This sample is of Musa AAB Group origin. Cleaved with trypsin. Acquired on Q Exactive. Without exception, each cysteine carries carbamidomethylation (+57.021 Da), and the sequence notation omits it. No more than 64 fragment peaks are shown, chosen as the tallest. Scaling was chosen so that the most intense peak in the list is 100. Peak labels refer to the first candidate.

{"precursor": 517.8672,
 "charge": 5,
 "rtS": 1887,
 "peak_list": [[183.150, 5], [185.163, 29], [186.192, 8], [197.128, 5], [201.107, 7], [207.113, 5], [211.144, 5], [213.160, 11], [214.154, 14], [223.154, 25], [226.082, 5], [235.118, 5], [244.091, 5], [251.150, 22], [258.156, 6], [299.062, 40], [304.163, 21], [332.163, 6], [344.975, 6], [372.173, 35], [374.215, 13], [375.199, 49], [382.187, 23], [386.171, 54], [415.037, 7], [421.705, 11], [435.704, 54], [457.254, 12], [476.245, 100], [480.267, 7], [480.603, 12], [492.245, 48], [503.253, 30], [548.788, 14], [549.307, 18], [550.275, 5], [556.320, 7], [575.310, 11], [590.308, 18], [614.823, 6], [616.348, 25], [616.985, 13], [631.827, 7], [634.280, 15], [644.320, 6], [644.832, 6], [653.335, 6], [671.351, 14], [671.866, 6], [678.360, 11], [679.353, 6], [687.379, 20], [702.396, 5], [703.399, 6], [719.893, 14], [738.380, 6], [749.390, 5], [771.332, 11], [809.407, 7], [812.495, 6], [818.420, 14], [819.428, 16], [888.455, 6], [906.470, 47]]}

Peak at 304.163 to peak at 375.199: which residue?
That is a gap of 71.036, so it matches alanine (A) (residue mass 71.037).

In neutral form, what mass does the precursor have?
Computed: 2584.300 Da. Method: (m/z − 1.00728) × 5.

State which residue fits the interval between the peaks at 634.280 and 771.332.
The distance between the peaks is 137.052, which fits the residue mass of histidine (H), 137.059.

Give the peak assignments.
y(4) 476.245, b(7)^2 435.704, b(6)^2 386.171, y(3) 375.199, b(8)^2 492.245, y(8) 906.470, internal-VL-CO 185.163, a(2) 223.154, internal-PFH 382.187, b(2) 251.150, y(2) 304.163, b(10)-H2O^2 590.308, b(5) 634.280, b(9)^2 548.788, internal-VL 213.160, b(6) 771.332, y(5) 575.310, y(7) 809.407, y(6) 738.380, internal-PAY 332.163, y(11)^2 644.320, y(8)-H2O 888.455, internal-PFHPA 550.275, internal-HP 235.118

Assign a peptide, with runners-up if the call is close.
- HIHDMHVLITTPFHPAYVTAER	99%

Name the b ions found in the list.
b2, b5, b6, b7, b8 and b9.